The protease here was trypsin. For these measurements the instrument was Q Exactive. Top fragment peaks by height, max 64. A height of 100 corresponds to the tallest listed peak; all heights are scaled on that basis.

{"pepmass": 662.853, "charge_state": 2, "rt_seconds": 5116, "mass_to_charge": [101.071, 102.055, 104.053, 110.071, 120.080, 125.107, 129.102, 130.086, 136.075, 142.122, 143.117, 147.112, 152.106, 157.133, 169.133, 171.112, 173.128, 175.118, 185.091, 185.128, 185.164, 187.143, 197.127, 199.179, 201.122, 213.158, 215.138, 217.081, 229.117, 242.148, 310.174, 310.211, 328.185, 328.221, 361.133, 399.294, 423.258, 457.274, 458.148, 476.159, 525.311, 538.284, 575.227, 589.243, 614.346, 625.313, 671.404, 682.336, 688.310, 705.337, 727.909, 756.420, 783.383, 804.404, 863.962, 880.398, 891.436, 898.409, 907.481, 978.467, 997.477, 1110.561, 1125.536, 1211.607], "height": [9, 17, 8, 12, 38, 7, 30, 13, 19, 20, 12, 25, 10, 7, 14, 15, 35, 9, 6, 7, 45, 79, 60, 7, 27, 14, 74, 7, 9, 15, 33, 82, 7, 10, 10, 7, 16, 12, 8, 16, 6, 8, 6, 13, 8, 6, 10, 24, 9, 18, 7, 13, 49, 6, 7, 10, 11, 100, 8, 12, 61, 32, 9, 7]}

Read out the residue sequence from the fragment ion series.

Precursor m/z = 662.853, charge = 2+, neutral mass = 1323.691 Da.

y fragments, read from the C-terminus, starting with one water and one proton (19.018):
y1 147.112: +128.094 = K
y2 310.174: +163.062 = Y
y3 423.258: +113.084 = L/I
y4 538.284: +115.026 = D
y5 625.313: +87.029 = S
y6 682.336: +57.023 = G
y7 783.383: +101.047 = T
y8 898.409: +115.026 = D
y9 997.477: +99.068 = V
y10 1110.561: +113.084 = L/I
y11 1211.607: +101.046 = T
Remainder from the last y ion to MH+: 113.09 = L/I

The b series goes from the N-terminus, and its starting value is a proton (1.007):
b2 215.138: +214.131 = a gap that may be L/I + T (this step gives no order)
b3 328.221: +113.083 = L/I

The matched sequence, LTLVDTGSDIYK, has a theoretical mass of 1323.692 Da. The ladders do not distinguish L from I.

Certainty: 99%
Matched peaks: 147.11 y(1)+; 310.17 y(2)+; 423.26 y(3)+; 538.28 y(4)+; 625.31 y(5)+; 682.34 y(6)+; 783.38 y(7)+; 898.41 y(8)+; 997.48 y(9)+; 1110.56 y(10)+; 1211.61 y(11)+; 215.14 b(2)+; 328.22 b(3)+; 129.10 y(1)-H2O+; 130.09 y(1)-NH3+; 880.40 y(8)-H2O+; 197.13 b(2)-H2O+; 310.21 b(3)-H2O+; 187.14 a(2)+; 185.16 internal-LV-CO; 201.12 internal-DI-CO; 213.16 internal-LV; 217.08 internal-DT; 229.12 internal-DI; 328.19 internal-LVD; 361.13 internal-DTGS; 136.08 immonium Y